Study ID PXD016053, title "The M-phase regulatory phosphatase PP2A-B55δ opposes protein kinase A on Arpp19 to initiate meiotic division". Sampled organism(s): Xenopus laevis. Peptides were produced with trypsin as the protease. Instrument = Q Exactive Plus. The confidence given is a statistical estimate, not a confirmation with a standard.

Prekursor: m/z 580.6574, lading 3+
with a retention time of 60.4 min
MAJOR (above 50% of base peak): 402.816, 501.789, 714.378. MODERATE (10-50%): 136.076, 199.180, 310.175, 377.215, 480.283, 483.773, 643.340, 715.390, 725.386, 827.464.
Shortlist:
1) LINETTAVALAYGIYK (90%)
Elemental formula: C81H130N18O24; Theoretical neutral mass: 1738.9505 Da; Bond coverage: 5 of 15; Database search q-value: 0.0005; Precursor neutral mass: 1738.950 Da; Residues the ladder does not order: L1-A9, G13-I14, Y15-K16
Assigned peaks: 714.378: y6; 199.180: a2; 480.283: y4; 643.340: y5; 310.175: y2; 827.464: y7; 136.076: imm Y; 725.386: b7-H2O